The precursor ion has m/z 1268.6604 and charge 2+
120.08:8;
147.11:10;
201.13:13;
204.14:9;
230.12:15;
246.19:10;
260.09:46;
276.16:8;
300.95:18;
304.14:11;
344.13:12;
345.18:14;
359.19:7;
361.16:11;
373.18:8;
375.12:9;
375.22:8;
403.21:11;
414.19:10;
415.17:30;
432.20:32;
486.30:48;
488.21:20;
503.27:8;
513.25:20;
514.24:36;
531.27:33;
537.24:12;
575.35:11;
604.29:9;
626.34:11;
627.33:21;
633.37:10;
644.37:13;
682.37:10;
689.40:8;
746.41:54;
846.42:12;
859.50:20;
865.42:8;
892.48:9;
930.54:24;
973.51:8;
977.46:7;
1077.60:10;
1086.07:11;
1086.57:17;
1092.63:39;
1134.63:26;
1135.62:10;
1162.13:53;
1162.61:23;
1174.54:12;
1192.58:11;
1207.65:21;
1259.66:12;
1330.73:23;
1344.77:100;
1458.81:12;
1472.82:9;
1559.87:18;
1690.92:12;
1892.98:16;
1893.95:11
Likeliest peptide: QTMAVISDMSQPLGFAIGNSLEVK, confident
Modified residues: none; Elemental formula: C110H182N28O36S2; Calculated mass: 2535.2713 Da; Mass error: +13.8 ppm; Share of listed intensity explained: 57%; Bonds covered: 19 of 23; Residues the ladder does not order: Q1-T2, S7-D8, P12-L13, S20-L21
Peak identities:
120.08:8 <Imm-F>;
147.11:10 <y1>;
201.13:13 <internal IS>;
204.14:9 <?>;
230.12:15 <b2>;
246.19:10 <y2>;
260.09:46 <?>;
276.16:8 <?>;
300.95:18 <?>;
304.14:11 <internal TMA>;
344.13:12 <b3-NH3>;
345.18:14 <?>;
359.19:7 <?>;
361.16:11 <b3>;
373.18:8 <?>;
375.12:9 <?>;
375.22:8 <y3>;
403.21:11 <internal TMAV>;
414.19:10 <b4-H2O>;
415.17:30 <b4-NH3>;
432.20:32 <b4>;
486.30:48 <?>;
488.21:20 <?>;
503.27:8 <a5>;
513.25:20 <b5-H2O>;
514.24:36 <b5-NH3>;
531.27:33 <b5>;
537.24:12 <?>;
575.35:11 <y5>;
604.29:9 <?>;
626.34:11 <b6-H2O>;
627.33:21 <b6-NH3>;
633.37:10 <?>;
644.37:13 <?>;
682.37:10 <?>;
689.40:8 <y6>;
746.41:54 <y7>;
846.42:12 <b8>;
859.50:20 <y8>;
865.42:8 <?>;
892.48:9 <?>;
930.54:24 <y9>;
973.51:8 <?>;
977.46:7 <b9>;
1077.60:10 <y10>;
1086.07:11 <?>;
1086.57:17 <?>;
1092.63:39 <?>;
1134.63:26 <y11>;
1135.62:10 <?>;
1162.13:53 <?>;
1162.61:23 <?>;
1174.54:12 <b11-H2O>;
1192.58:11 <?>;
1207.65:21 <?>;
1259.66:12 <p-H2O 2+>;
1330.73:23 <?>;
1344.77:100 <y13>;
1458.81:12 <?>;
1472.82:9 <y14>;
1559.87:18 <y15>;
1690.92:12 <y16>;
1892.98:16 <y18>;
1893.95:11 <?>

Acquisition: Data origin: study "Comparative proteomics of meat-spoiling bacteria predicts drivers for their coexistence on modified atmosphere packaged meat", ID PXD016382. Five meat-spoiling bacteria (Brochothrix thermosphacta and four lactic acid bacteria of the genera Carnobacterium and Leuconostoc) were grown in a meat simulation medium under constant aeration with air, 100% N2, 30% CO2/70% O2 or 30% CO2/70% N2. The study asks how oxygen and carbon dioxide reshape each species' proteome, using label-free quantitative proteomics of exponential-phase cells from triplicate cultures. Experimental condition: material: bacterial cells; medium: meat simulation medium; time: exponential growth phase. Digested with trypsin. Spectra from Q Exactive HF-X, fragmentation method HCD.